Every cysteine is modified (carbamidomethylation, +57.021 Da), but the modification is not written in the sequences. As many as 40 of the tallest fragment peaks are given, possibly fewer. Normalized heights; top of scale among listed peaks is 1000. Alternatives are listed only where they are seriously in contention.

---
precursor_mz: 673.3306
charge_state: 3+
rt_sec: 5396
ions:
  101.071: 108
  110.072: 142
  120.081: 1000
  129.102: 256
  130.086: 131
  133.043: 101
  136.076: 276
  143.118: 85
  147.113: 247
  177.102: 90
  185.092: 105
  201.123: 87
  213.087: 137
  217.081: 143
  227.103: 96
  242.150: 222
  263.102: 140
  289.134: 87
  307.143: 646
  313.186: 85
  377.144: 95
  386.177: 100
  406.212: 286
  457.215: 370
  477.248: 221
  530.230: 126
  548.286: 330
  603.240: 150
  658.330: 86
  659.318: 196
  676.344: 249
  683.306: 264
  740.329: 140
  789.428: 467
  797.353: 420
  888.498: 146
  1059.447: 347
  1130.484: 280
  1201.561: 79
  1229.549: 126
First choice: NRDAPEGGFDAVLQAAVCK (confident, 99%)
Molecular formula: C85H136N26O29S
Calculated mass: 2016.9687 Da
Precursor mass error: +0.6 ppm
Bonds covered: 14 of 18
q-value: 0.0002
Neutral mass: 2016.970 Da
Order not shown by the fragments: N1-D3, P5-E6, F9-D10
Ion assignments:
147.113 y1
307.143 y2
406.212 y3
477.248 y4
548.286 y5
676.344 y6
789.428 y7
888.498 y8
386.177 b3
457.215 b4
683.306 b6
740.329 b7
797.353 b8
1059.447 b10
530.230 b10^2
1130.484 b11
1229.549 b12
129.102 y1-H2O
130.086 y1-NH3
289.134 y2-H2O
659.318 y6-NH3
1201.561 a12
227.103 internal PE
242.150 internal LQ
263.102 internal FD
313.186 internal LQA
377.144 internal GGFD
603.240 internal PEGGFD
101.071 Q immonium
120.081 F immonium
133.043 C(cam) immonium

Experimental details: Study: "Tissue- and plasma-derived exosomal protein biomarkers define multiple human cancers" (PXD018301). Species in the dataset: Homo sapiens and Mus musculus. Experimental condition: strain: Pan02 (pancreatic cancer cell line); material: exosomes from cell culture supernatant; extract: sequential ultracentrifugation, tryptic digest. The proteins were cleaved with trypsin. Precursor fragmentation: HCD.